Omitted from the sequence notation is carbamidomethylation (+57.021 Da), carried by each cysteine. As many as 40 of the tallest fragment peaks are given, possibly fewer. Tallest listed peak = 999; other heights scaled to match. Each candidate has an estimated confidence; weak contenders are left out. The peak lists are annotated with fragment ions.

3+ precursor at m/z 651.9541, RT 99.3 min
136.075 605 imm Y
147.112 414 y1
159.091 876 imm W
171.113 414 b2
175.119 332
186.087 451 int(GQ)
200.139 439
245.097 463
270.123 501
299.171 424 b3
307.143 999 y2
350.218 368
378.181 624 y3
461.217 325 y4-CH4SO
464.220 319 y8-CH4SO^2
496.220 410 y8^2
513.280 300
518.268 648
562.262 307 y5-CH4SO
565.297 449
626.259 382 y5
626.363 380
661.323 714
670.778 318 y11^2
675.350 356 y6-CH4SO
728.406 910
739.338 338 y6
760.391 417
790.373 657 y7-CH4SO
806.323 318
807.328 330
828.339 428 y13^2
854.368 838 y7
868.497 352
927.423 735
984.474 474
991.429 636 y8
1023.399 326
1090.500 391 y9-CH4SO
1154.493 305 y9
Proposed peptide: LGQWEDAYHDLTM(ox)ACK, 99%
Calculated monoisotopic mass: 1952.8397 Da; Matched intensity: 56%; Bonds covered: 11 of 15; Neutral mass: 1952.840 Da; Residues whose order the peaks leave open: L1-G2, W4-E5, D6-A7, T12-M13

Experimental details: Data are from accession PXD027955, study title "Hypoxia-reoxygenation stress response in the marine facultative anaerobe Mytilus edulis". Derived from Mytilus edulis. Sample conditions: material: digestive gland mitochondria; extract: phosphoprotein enrichment; treatment: normoxic control. The protease used was trypsin. Source instrument: Q Exactive.